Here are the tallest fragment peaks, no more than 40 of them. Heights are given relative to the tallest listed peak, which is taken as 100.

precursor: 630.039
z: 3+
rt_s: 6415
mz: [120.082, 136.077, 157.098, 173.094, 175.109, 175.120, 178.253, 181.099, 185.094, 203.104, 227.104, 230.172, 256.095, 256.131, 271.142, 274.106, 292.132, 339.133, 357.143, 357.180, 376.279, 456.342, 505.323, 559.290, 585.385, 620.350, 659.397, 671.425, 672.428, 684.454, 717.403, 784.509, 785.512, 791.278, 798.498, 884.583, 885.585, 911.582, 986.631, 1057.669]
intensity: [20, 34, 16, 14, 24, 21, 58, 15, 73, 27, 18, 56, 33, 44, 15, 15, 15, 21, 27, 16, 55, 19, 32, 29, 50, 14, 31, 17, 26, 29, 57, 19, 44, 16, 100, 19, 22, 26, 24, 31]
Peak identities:
  376.279 y1 +K(+229.16)
  505.323 y2 +E
  620.350 y3 +D
  717.403 y4 +P
  456.342 b2 +(+229.16)-LL
  585.385 b3 +E
  684.454 b4 +V
  798.498 b5 +N
  911.582 b6 +I
  230.172 cleaved tag
Assignment: (+229.16)-LLEVNIIM(+15.99)PDEK(+229.16) 0.99
Elemental formula: C79[13C]8H148N16[15N]2O25S
Monoisotopic mass: 1887.0793 Da
Explained intensity: 36%
Organism: Desulfitobacterium hafniense
Precursor neutral mass: 1887.095 Da

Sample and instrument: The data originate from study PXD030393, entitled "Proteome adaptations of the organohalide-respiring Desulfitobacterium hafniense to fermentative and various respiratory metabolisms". The sample material stems from Desulfitobacterium hafniense DCB-2. Desulfitobacterium hafniense strain DCB-2 was grown in six conditions (pyruvate fermentation and five respiratory combinations of electron donors: pyruvate, lactate, H2; and acceptors: fumarate, the organohalide 3-chloro-4-hydroxyphenylacetate) to identify proteins linked to each energy metabolism. Triplicate cultures (18 samples) were split over two TMT10plex sets with a pooled bridge channel, each set fractionated into 12 OFF-Gel fractions. The sample: strain: DCB-2; material: cells; extract: OFF-Gel peptide fraction; fraction: 01. Proteolytic enzyme: trypsin. For these measurements the instrument was Orbitrap Fusion Lumos and fragmentation was done by HCD.